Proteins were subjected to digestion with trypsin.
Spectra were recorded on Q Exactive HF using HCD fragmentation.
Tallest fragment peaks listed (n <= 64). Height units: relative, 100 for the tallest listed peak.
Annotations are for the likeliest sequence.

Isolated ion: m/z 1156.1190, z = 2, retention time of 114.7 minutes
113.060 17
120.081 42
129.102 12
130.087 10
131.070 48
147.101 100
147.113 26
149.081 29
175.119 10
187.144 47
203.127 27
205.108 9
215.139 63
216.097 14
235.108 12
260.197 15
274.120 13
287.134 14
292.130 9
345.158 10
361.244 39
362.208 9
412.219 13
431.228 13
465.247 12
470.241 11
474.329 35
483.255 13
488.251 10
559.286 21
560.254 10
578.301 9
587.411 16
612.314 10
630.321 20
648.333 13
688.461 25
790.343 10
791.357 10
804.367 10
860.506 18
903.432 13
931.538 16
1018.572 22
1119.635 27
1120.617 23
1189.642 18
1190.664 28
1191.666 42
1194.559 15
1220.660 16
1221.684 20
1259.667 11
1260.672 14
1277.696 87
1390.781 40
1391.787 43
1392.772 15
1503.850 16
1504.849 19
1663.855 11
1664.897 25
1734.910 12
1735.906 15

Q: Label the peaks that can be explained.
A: 120.081 immonium F, 129.102 y1-18, 130.087 y1-17, 147.113 y1, 187.144 a2, 215.139 b2, 216.097 int SGA, 235.108 int FS, 260.197 y2, 274.120 int C[+57.0215]L, 287.134 int SGAA, 292.130 int FSG, 345.158 int AC[+57.0215]L, 361.244 y3, 362.208 b3, 431.228 b4-18, 474.329 y4, 488.251 b5-18, 559.286 b6-18, 587.411 y5, 630.321 b7-18, 648.333 b7, 688.461 y6, 790.343 b8-18, 860.506 y8, 903.432 b9-18, 931.538 y9, 1018.572 y10, 1119.635 y11, 1220.660 y12, 1259.667 y13-18, 1260.672 y13-17, 1277.696 y13, 1390.781 y14, 1391.787 y14 iso1, 1503.850 y15, 1504.849 y15 iso1, 1734.910 y17, 1735.906 y17 iso1

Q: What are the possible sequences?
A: {"TLFSGAAC[+57.0215]LLGTTSAGDTLLTIK": "almost certain"}